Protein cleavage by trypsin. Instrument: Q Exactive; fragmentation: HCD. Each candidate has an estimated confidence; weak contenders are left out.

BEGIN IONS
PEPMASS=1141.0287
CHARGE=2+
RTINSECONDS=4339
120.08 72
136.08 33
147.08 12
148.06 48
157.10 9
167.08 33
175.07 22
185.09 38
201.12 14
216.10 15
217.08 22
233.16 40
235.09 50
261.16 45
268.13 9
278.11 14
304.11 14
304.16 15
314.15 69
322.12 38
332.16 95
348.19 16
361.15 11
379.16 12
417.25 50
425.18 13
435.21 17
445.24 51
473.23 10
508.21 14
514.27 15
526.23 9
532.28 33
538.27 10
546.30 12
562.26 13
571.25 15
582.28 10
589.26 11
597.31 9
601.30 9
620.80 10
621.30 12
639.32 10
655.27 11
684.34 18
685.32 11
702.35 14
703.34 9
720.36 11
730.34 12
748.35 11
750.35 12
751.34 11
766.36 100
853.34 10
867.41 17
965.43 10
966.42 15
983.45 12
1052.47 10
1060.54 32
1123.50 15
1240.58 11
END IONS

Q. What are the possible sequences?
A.
1) IFYNTESGASAVSSTPSFISSE - almost certain, 99%

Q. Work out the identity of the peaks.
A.
766.36: y7
332.16: int PSF
120.08: immonium F
314.15: int PSF-H2O
445.24: int PSFI
235.09: y2
148.06: y1
261.16: b2
233.16: a2
185.09: int PS
322.12: y3
136.08: immonium Y
167.08: int PS-H2O
532.28: int PSFIS
175.07: int SS
217.08: y2-H2O
435.21: y4
867.41: y8
348.19: int SFI
1123.50: b11-H2O
966.42: b9-NH3
216.10: int NT
304.11: y3-H2O
201.12: int IS
278.11: int YN
425.18: int FYN
379.16: int YNT
983.45: b9
750.35: b6-H2O
621.30: b5-H2O
147.08: int SS-CO
361.15: int YNT-H2O
748.35: y7-H2O
1240.58: b12
751.34: b6-NH3
582.28: y5
1052.47: b10-H2O
538.27: b4
639.32: b5
965.43: b9-H2O
157.10: int PS-CO
526.23: int FYNT